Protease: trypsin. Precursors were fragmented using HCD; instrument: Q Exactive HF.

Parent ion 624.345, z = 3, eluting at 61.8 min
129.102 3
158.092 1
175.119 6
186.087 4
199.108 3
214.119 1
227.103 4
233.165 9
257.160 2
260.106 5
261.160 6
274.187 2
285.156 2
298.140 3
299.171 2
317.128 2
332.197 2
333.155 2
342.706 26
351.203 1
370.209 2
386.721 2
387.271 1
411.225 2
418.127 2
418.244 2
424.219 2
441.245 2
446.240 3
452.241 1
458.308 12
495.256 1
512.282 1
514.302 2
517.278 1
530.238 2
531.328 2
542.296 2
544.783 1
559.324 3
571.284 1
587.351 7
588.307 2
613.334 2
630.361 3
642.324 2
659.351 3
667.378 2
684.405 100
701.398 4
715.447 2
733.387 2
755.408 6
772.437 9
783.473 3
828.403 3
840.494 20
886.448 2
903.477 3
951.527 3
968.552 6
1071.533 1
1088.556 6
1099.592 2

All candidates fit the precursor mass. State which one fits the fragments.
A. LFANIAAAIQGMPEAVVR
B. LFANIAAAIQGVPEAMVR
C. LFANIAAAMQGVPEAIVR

C

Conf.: very strong
Fragment assignments: 175.119 = y1 | 274.187 = y2 | 387.271 = y3 | 458.308 = y4 | 587.351 = y5 | 684.405 = y6 | 342.706 = y6++ | 783.473 = y7 | 840.494 = y8 | 968.552 = y9 | 1099.592 = y10 | 261.160 = b2 | 332.197 = b3 | 446.240 = b4 | 559.324 = b5 | 630.361 = b6 | 701.398 = b7 | 772.437 = b8 | 903.477 = b9 | 1088.556 = b11 | 158.092 = y1-NH3 | 257.160 = y2-NH3 | 667.378 = y6-NH3 | 951.527 = y9-NH3 | 542.296 = b5-NH3 | 613.334 = b6-NH3 | 755.408 = b8-NH3 | 886.448 = b9-NH3 | 1071.533 = b11-NH3 | 233.165 = a2 | 418.244 = a4 | 531.328 = a5 | 186.087 = internal-AN | 199.108 = internal-PE-CO | 214.119 = internal-AAA | 227.103 = internal-PE | 260.106 = internal-MQ | 285.156 = internal-QGV | 298.140 = internal-PEA | 299.171 = internal-ANI | 317.128 = internal-MQG | 333.155 = internal-FAN | 370.209 = internal-ANIA | 411.225 = internal-PEAI